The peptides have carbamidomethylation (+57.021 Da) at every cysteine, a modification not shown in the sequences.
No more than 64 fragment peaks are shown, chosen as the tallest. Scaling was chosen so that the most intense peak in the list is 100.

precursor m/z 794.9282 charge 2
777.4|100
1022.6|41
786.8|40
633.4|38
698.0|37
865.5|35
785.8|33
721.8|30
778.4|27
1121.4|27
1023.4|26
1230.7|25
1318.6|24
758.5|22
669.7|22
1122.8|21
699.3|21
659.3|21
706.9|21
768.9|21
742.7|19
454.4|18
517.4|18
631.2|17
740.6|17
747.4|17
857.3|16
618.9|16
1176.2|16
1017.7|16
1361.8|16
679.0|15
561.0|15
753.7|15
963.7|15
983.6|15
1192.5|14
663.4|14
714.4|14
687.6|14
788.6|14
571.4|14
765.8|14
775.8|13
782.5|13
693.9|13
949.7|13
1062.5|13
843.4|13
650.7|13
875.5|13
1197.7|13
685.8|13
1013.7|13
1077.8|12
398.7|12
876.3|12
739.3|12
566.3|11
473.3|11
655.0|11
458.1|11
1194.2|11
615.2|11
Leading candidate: LAVIAVFESWNSPR
Certainty: firm
Monoisotopic mass: 1587.8409 Da; Precursor mass error: +0.6 ppm; Matched intensity: 22%; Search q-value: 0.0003; Source protein: Pyruvate, phosphate dikinase (KP509_21G000900, A0A8T2S8S2); Precursor neutral mass: 1587.842 Da
Explained peaks:
- y4, 473.3
- y5, 659.3
- y7, 875.5
- y8, 1022.6
- y9, 1121.4
- y10, 1192.5
- b7, 714.4
- b8, 843.4
- b11, 1230.7
- p-H2O 2+, 785.8
- p-NH3 2+, 786.8
- y8 isotope, 1023.4

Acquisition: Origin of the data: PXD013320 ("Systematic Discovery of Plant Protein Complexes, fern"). Taxonomy: Ceratopteris richardii. Recorded for this sample: run type: fraction series; material: frond extract; extract: native extract, size exclusion chromatography. The peptides result from digestion with trypsin. Instrument | Orbitrap Fusion. MS2 resolution: low (0.5 m/z tolerance).